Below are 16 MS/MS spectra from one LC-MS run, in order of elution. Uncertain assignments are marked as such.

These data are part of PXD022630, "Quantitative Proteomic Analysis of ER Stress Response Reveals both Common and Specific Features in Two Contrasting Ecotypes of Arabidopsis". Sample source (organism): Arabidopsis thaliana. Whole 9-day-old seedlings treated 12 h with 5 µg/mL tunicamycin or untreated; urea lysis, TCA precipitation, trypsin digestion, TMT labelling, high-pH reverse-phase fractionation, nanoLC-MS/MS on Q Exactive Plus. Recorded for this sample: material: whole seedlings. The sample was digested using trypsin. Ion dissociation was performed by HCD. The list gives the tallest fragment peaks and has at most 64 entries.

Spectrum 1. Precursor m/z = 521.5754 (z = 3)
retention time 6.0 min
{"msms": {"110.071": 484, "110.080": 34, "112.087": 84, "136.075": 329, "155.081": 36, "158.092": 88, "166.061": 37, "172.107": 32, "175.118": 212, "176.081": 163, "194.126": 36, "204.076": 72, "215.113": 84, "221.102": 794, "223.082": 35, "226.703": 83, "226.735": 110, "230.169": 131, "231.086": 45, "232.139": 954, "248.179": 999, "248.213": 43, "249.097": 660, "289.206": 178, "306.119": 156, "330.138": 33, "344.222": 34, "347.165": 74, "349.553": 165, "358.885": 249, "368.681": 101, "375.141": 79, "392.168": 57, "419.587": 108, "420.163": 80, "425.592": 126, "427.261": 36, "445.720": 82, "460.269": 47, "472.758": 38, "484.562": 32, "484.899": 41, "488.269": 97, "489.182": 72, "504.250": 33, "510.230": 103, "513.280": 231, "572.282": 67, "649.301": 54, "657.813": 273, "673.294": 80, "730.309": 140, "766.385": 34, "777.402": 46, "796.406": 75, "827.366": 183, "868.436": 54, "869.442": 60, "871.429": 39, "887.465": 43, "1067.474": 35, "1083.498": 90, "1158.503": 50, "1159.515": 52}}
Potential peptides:
1. [TMT6plex]-E[Dehydrated]HGNSPGYYDGR	possible, 50%
2. [TMT6plex]-EHGNS[Dehydrated]PGYYDGR	unlikely, 35%
3. something unlisted	unlikely, 15%
Too few site-determining ions to place the modification firmly.
Peak identities for the first candidate:
- H immonium, 110.07
- R-NH3 immonium, 112.09
- Y immonium, 136.08
- y1-NH3, 158.09
- y1, 175.12
- y2-NH3, 215.11
- tag ion, 230.17
- y2, 232.14
- y3-NH3, 330.14
- y3, 347.17
- b5^2+, 368.68
- b7^2+, 445.72
- y4, 510.23
- y5, 673.29
- y6, 730.31
- y7, 827.37

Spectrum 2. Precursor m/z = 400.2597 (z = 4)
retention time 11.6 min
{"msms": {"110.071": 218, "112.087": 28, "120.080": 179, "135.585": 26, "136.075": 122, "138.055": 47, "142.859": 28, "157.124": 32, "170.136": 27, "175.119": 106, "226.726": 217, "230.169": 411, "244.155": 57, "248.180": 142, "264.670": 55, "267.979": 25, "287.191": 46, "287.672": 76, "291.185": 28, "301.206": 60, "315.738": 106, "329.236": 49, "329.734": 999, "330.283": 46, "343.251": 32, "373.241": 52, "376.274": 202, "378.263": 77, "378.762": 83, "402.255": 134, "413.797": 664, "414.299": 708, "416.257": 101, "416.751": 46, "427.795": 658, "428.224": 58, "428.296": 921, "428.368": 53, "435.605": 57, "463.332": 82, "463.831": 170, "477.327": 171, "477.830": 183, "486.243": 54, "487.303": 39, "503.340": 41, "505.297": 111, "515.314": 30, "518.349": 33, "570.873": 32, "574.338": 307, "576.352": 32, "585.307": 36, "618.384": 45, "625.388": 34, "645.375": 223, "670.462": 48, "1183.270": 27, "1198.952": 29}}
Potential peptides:
1. [TMT6plex]-AK[TMT6plex]PVVADT[Dehydrated]K[TMT6plex]	possible, 60%
2. [TMT6plex]-AK[TMT6plex]PVVAD[Dehydrated]TK[TMT6plex]	unlikely, 30%
Too few site-determining ions to place the modification firmly.
Peak identities for the first candidate:
- tag ion, 230.17
- y3^2+, 287.67
- b1, 301.21
- b2^2+, 329.73
- y1, 376.27
- b3^2+, 378.26
- b4^2+, 427.80
- b5^2+, 477.33
- b5^2+ 13C, 477.83
- y3, 574.34
- y4, 645.38

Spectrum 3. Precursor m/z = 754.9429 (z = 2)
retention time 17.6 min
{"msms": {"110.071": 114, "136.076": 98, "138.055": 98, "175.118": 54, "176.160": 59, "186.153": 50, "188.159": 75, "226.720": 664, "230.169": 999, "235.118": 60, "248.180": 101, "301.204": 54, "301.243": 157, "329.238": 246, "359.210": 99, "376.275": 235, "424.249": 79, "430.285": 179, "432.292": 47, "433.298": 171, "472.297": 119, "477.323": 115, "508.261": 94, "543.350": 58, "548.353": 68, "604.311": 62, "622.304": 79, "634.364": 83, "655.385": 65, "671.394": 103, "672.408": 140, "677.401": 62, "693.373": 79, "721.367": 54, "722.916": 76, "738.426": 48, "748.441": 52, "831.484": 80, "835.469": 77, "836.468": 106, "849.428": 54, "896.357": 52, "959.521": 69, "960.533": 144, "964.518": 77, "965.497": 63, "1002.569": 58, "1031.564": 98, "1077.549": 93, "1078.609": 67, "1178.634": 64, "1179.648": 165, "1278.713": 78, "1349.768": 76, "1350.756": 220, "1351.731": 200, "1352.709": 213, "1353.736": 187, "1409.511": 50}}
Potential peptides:
1. [TMT6plex]-VTIESAEATK[TMT6plex] with an M+2 precursor	confident, 99%
Molecular formula: C60[13C]8H117N13[15N]2O22
Cleavages seen: 9 of 9
Peak identities:
- tag ion, 230.17
- a1, 301.24
- b1, 329.24
- y1, 376.28
- b2, 430.29
- y2, 477.32
- y3, 548.35
- b4, 672.41
- y4, 677.40
- y5, 748.44
- y6, 835.47
- y6 13C, 836.47
- b7, 959.52
- b7 13C, 960.53
- y7, 964.52
- y9, 1178.63
- y9 13C, 1179.65

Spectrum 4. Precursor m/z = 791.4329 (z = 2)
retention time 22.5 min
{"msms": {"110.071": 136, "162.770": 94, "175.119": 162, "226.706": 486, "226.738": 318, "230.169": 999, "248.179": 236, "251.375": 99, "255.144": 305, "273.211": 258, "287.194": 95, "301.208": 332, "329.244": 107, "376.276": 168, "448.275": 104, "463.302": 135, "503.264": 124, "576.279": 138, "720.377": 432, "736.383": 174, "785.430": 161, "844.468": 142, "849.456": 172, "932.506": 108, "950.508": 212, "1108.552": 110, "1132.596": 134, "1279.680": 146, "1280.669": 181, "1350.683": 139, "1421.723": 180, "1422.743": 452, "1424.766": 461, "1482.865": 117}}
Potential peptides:
1. [TMT6plex]-AFSNSITIASSPR with an M+2 precursor	confident, 99%
Molecular formula: C66[13C]4H115N18[15N]O22
Cleavages seen: 6 of 12
Peak identities:
- y1, 175.12
- tag ion, 230.17
- y2-NH3, 255.14
- a1, 273.21
- b1, 301.21
- b2, 448.28
- b5, 736.38
- b6, 849.46
- b7-H2O, 932.51
- b7, 950.51
- y11, 1132.60
- y12, 1279.68
- y12 13C, 1280.67

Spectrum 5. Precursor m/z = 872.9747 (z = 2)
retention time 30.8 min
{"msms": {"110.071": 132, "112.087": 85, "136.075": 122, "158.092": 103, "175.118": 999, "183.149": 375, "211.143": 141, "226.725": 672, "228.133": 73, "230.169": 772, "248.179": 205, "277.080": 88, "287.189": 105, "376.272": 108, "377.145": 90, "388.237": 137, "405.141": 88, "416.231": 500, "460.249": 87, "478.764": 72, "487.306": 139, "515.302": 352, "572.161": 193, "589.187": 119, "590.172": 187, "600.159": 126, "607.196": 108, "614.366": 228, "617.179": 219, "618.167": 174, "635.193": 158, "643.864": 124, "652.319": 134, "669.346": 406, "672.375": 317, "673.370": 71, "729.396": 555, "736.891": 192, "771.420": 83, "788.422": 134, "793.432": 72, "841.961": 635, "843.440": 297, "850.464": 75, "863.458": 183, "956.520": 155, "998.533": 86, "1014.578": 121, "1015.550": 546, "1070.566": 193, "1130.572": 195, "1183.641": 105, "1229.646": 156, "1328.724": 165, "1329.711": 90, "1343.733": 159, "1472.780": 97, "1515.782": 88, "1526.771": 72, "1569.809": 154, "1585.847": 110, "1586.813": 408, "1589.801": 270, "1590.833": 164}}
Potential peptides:
1. [TMT6plex]-GEVVDNLNLTGLDR with an M+1 precursor	confident, 99%
Molecular formula: C71[13C]4H127N20[15N]O26
Cleavages seen: 11 of 13
Peak identities:
- R-NH3 immonium, 112.09
- y1-NH3, 158.09
- y1, 175.12
- internal-NL, 228.13
- tag ion, 230.17
- b1, 287.19
- a2, 388.24
- b2, 416.23
- y4, 460.25
- a3, 487.31
- b3, 515.30
- b4, 614.37
- b5, 729.40
- y7, 788.42
- b6, 843.44
- parent-H2O^2+, 863.46
- b7, 956.52
- y9-NH3, 998.53
- y9, 1015.55
- b8, 1070.57
- y10, 1130.57
- b9, 1183.64
- y11, 1229.65
- y12, 1328.72
- y12 13C, 1329.71
- b13, 1569.81

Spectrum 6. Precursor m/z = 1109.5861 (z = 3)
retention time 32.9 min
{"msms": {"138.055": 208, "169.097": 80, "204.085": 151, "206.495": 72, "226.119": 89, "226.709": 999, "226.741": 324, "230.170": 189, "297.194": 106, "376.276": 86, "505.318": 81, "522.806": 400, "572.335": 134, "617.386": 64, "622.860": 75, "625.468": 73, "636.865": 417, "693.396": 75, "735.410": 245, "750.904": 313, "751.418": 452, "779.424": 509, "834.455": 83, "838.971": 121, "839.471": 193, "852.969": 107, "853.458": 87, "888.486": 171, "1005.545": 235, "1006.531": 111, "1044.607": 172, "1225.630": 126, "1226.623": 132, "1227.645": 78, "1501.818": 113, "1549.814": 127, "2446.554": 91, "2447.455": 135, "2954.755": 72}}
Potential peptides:
1. [TMT6plex]-K[TMT6plex]EVNDVELDGFAPAGVGYGNVTEEK[TMT6plex] with an M+2 precursor	confident, 99%
Molecular formula: C139[13C]12H237N32[15N]3O48
Cleavages seen: 14 of 24
Peak identities:
- internal-AP, 169.10
- internal-PAG, 226.12
- tag ion, 230.17
- y1, 376.28
- y2, 505.32
- b5^2+, 522.81
- b6^2+, 572.34
- b7^2+, 636.87
- b8^2+, 693.40
- y4, 735.41
- b9^2+, 750.90
- b9^2+ 13C, 751.42
- b10^2+, 779.42
- y5, 834.46
- b11^2+, 852.97
- b11^2+ 13C, 853.46
- b12^2+, 888.49
- y7, 1005.55
- b5, 1044.61
- y9, 1225.63
- y9 13C, 1226.62
- y9 13C2, 1227.65
- y13, 1549.81

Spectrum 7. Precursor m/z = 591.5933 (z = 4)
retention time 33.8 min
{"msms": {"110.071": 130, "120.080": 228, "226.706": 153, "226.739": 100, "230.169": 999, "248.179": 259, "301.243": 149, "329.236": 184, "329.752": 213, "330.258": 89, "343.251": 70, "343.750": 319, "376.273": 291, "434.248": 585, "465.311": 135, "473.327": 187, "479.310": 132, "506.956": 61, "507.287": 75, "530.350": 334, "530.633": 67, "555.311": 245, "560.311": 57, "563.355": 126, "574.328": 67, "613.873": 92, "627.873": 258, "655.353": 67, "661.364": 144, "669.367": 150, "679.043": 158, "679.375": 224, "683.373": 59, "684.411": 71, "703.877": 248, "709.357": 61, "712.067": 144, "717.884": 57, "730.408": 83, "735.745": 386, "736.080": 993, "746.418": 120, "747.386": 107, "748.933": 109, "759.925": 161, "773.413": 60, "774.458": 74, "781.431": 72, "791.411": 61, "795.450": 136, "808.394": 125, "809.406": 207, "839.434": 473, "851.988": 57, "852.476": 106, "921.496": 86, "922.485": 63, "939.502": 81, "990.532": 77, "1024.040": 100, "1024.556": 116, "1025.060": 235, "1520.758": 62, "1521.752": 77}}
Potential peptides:
1. [TMT6plex]-VK[TMT6plex]PSSPAELEALMGPK[TMT6plex], carrying a sodium ion in place of a proton (+21.982 Da) at an undetermined site	probable, 90%
Peak identities:
- tag ion, 230.17
- a1, 301.24
- b1, 329.24
- b2^2+, 343.75
- y1, 376.27
- y2, 473.33
- b5^2+, 479.31
- y3, 530.35
- y8^2+, 555.31
- b7^2+, 563.36
- b8^2+, 627.87
- y10^2+, 655.35
- y15^3+, 679.04
- y15^3+ 13C, 679.38
- b9^2+, 684.41
- y11^2+, 703.88
- y12^2+, 747.39
- b10^2+, 759.93
- b11^2+, 795.45
- y14^2+, 839.43
- b12^2+, 851.99
- b12^2+ 13C, 852.48

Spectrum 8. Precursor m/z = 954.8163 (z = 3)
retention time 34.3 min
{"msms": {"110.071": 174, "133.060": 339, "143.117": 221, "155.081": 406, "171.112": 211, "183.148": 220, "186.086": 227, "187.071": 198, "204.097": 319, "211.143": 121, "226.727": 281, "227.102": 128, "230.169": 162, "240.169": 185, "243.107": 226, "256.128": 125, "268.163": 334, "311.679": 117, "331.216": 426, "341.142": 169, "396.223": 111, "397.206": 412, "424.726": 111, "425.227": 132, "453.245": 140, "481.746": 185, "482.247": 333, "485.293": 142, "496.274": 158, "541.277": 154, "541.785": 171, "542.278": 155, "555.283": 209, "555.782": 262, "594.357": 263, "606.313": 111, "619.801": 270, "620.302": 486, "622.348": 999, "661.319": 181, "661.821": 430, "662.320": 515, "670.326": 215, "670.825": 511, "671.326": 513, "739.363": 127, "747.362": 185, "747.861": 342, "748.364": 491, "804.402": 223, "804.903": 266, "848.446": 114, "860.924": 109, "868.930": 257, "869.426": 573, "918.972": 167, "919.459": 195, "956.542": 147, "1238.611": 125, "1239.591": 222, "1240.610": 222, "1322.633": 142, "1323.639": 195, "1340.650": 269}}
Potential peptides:
1. [TMT6plex]-TPGHPENFETPGIEVTTGPLGQGIAN	probable, 90%
Molecular formula: C123[13C]4H197N32[15N]O42
Cleavages seen: 11 of 25
Cleavage: one end was not made by the enzyme
Peak identities:
- H immonium, 110.07
- y1, 133.06
- y2-H2O, 186.09
- y2-NH3, 187.07
- y2, 204.10
- tag ion, 230.17
- internal-GQG, 243.11
- internal-TPG, 256.13
- internal-PGI, 268.16
- b4^2+, 311.68
- b1, 331.22
- internal-PEN, 341.14
- internal-PLGQ, 396.22
- internal-PGIE, 397.21
- b6^2+, 424.73
- internal-PLGQG, 453.25
- b7^2+, 481.75
- b3, 485.29
- internal-PGIEV, 496.27
- b8^2+, 555.28
- b8^2+ 13C, 555.78
- a4, 594.36
- b9^2+, 619.80
- b4, 622.35
- b10-H2O^2+, 661.32
- b10-NH3^2+, 661.82
- b10-NH3^2+ 13C, 662.32
- b10^2+, 670.33
- b12^2+, 747.36
- b6, 848.45
- b9, 1238.61
- b10-NH3, 1322.63
- b10-NH3 13C, 1323.64

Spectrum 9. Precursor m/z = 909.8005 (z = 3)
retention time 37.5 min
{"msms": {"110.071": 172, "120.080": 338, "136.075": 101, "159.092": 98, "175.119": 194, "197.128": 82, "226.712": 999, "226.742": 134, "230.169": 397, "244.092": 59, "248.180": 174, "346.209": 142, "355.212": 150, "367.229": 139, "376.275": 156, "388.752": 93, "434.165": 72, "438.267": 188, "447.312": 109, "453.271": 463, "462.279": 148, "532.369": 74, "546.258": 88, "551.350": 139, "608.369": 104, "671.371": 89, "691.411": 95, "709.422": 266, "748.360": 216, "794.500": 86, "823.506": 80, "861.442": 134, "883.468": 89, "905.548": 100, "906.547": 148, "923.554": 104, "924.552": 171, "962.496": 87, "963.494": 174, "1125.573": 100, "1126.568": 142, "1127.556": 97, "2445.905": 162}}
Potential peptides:
1. [TMT6plex]-HALGTITVFN[Deamidated]GNFYTLTTGANER	probable, 90%
Molecular formula: C119[13C]4H188N31[15N]O38
Cleavages seen: 13 of 22
Peak identities:
- H immonium, 110.07
- F immonium, 120.08
- Y immonium, 136.08
- y1, 175.12
- tag ion, 230.17
- internal-NE, 244.09
- b5-H2O^2+, 346.21
- b5^2+, 355.21
- b1, 367.23
- internal-FN[Deamidated]GN, 434.17
- b2, 438.27
- b7-H2O^2+, 453.27
- b7^2+, 462.28
- y5, 546.26
- b3, 551.35
- b4, 608.37
- b11^2+, 671.37
- b5-H2O, 691.41
- b5, 709.42
- y7, 748.36
- y8, 861.44
- b14^2+, 883.47
- b7-H2O, 905.55
- b7, 923.55
- y9, 962.50
- y10, 1125.57

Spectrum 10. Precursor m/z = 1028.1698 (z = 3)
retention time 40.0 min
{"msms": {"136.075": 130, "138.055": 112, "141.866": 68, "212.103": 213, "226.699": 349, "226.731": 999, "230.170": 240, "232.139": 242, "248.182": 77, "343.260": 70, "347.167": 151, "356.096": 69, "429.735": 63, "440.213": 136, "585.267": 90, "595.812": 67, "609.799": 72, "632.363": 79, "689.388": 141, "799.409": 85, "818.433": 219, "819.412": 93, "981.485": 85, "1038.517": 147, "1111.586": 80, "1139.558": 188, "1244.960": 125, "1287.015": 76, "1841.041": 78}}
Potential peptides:
1. [TMT6plex]-LGTMGEYGTPNIDIEEGYITITHN[Deamidated]GR with an M+1 precursor	probable, 90%
Molecular formula: C131[13C]4H210N33[15N]O46S
Cleavages seen: 11 of 25
Peak identities:
- Y immonium, 136.08
- tag ion, 230.17
- y2, 232.14
- b1, 343.26
- y3, 347.17
- internal-PNID, 440.21
- y5, 585.27
- b4, 632.36
- b5, 689.39
- y7, 799.41
- b6, 818.43
- b7, 981.49
- b8, 1038.52
- b9, 1139.56

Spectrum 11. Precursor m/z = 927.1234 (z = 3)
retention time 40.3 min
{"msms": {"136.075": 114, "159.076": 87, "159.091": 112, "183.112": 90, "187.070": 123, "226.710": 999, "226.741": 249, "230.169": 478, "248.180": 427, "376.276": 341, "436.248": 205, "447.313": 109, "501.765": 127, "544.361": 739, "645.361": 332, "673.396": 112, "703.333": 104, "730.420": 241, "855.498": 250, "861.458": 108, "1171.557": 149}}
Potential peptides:
1. [TMT6plex]-MGINPIM[Oxidation]MSAGELESGN[Deamidated]AGEPAK[TMT6plex]	probable, 85%
2. something unlisted	unlikely, 15%
Molecular formula: C111[13C]8H197N27[15N]2O40S3
Cleavages seen: 7 of 22
Peak identities:
- internal-SA, 159.08
- internal-GE, 187.07
- tag ion, 230.17
- y1, 376.28
- y2, 447.31
- y3, 544.36
- b4, 645.36
- y4, 673.40
- y5, 730.42
- b6, 855.50
- y10-H2O, 1171.56

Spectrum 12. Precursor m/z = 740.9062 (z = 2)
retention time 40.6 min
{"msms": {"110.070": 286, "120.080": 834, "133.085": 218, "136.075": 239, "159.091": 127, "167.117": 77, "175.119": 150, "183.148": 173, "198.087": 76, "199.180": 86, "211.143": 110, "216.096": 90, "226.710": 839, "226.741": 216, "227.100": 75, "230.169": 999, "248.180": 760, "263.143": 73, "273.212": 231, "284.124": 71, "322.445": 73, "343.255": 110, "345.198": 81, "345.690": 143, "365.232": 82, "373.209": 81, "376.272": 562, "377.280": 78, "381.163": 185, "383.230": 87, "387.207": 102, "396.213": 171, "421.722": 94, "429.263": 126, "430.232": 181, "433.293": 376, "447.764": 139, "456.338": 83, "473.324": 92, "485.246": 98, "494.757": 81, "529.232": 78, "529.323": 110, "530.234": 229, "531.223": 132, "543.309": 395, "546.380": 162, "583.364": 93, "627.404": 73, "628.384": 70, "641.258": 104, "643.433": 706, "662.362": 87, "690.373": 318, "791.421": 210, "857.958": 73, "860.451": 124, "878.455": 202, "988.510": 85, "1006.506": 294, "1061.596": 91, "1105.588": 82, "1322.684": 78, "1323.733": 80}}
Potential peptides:
1. [TMT6plex]-GAANFTSQVIIM	probable, 90%
Molecular formula: C63[13C]4H110N15[15N]O19S
Cleavages seen: 8 of 11
Cleavage: one end was not made by the enzyme
Peak identities:
- F immonium, 120.08
- tag ion, 230.17
- y2, 263.14
- b3, 429.26
- b4, 543.31
- b5, 690.37
- b6, 791.42
- b7-H2O, 860.45
- b7, 878.46
- b8-H2O, 988.51
- b8, 1006.51
- b9, 1105.59

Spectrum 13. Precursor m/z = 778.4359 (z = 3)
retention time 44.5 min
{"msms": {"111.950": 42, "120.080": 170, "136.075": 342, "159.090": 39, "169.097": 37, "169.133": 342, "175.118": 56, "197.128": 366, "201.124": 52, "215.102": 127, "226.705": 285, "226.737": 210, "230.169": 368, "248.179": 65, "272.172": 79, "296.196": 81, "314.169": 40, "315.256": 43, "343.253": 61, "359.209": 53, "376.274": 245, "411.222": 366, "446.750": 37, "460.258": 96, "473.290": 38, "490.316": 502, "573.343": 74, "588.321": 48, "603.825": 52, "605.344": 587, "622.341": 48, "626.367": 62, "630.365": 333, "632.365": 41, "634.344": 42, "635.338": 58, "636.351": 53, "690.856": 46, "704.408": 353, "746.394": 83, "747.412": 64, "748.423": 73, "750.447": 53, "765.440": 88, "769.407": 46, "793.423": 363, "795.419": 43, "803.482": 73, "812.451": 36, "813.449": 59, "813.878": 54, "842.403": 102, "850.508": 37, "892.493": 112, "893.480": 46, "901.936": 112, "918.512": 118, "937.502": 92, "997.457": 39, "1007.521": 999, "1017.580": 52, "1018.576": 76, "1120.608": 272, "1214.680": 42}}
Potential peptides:
1. [TMT6plex]-ETLGYVDIPVVDVVN[Deamidated]NK[TMT6plex]	confident, 99%
Molecular formula: C100[13C]8H175N21[15N]2O33
Cleavages seen: 15 of 16
Peak identities:
- Y immonium, 136.08
- internal-PV-CO, 169.13
- internal-PV, 197.13
- internal-VD, 215.10
- tag ion, 230.17
- internal-PVV, 296.20
- internal-VVD, 314.17
- b1, 359.21
- y1, 376.27
- internal-PVVD, 411.22
- b2, 460.26
- y2-NH3, 473.29
- y2, 490.32
- b3, 573.34
- y3-NH3, 588.32
- y3, 605.34
- b4, 630.37
- y4, 704.41
- a5, 765.44
- b5, 793.42
- y5, 803.48
- b6, 892.49
- y6, 918.51
- b7, 1007.52
- y7, 1017.58
- b8, 1120.61

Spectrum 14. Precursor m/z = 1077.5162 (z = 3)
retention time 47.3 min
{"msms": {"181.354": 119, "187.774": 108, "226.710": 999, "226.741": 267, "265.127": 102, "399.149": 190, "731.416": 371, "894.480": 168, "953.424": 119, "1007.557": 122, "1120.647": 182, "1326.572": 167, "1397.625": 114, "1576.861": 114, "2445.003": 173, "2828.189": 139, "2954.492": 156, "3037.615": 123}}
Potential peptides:
1. [TMT6plex]-WN[Deamidated]YDGSSTGQAPGEDSEVILYPQAIFR	likely, 75%
2. something unlisted	unlikely, 25%
Peak identities:
- internal-PGED, 399.15
- y6, 731.42
- y7, 894.48
- b6, 953.42
- y8, 1007.56
- y9, 1120.65
- b10, 1326.57
- b11, 1397.63

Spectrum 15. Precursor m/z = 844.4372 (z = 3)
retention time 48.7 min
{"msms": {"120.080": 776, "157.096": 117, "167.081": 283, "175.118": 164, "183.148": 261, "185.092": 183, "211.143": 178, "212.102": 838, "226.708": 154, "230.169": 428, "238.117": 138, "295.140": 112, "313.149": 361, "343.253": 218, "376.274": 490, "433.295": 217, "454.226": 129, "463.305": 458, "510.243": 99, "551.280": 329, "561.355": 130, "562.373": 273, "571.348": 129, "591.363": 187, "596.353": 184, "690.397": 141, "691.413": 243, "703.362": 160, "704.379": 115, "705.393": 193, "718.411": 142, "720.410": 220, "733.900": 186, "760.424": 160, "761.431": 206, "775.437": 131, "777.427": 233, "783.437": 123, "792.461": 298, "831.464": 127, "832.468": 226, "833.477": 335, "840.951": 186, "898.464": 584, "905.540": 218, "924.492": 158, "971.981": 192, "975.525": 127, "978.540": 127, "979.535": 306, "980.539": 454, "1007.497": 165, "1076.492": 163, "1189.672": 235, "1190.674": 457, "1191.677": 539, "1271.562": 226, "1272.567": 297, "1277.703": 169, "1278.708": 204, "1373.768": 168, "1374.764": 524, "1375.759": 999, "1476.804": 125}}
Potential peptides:
1. [TMT6plex]-NIMDMNAGFGGFAAALESQK[TMT6plex] with an M+1 precursor	likely, 80%
2. something unlisted	unlikely, 20%
Peak identities:
- F immonium, 120.08
- tag ion, 230.17
- y1, 376.27
- y3, 591.36
- b4, 703.36
- y4, 720.41
- y14-NH3^2+, 783.44
- y5, 833.48
- y17^2+, 971.98
- y7, 975.53
- b8, 1076.49

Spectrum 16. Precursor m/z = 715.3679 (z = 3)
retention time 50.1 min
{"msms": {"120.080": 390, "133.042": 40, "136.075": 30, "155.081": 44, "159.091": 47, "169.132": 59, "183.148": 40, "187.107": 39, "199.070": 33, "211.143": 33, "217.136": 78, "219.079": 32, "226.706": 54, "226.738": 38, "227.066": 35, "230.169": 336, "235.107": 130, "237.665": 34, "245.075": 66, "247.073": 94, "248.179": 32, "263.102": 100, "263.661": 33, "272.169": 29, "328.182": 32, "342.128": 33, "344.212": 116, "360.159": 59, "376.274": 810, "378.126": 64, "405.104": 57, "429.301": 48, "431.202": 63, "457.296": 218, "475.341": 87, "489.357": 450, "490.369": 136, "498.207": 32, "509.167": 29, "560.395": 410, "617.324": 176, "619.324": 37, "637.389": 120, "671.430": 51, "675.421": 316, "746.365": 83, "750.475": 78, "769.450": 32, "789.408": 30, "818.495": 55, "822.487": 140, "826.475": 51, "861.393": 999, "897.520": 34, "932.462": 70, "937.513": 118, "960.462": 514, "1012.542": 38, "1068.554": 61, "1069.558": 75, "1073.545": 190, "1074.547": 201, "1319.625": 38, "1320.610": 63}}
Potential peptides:
1. [TMT6plex]-NIC[Carbamidomethyl]EDVLMDFDALK[TMT6plex] with an M+3 precursor	probable, 90%
Molecular formula: C88[13C]8H155N19[15N]2O29S2
Cleavages seen: 13 of 13
Peak identities:
- F immonium, 120.08
- C(cam) immonium, 133.04
- internal-MD-CO, 219.08
- internal-ED-H2O, 227.07
- tag ion, 230.17
- internal-DF-CO, 235.11
- internal-ED, 245.08
- internal-MD, 247.07
- internal-DF, 263.10
- internal-DVL, 328.18
- b1, 344.21
- internal-LMD, 360.16
- y1, 376.27
- internal-DFD, 378.13
- internal-C[Carbamidomethyl]ED, 405.10
- a2, 429.30
- b2, 457.30
- y2, 489.36
- y2 13C, 490.37
- internal-MDFD, 509.17
- y3, 560.40
- b3, 617.32
- y4, 675.42
- b4, 746.37
- y5, 822.49
- b5, 861.39
- a6, 932.46
- y6, 937.51
- b6, 960.46
- y7, 1068.55
- y7 13C, 1069.56
- b7, 1073.55
- b7 13C, 1074.55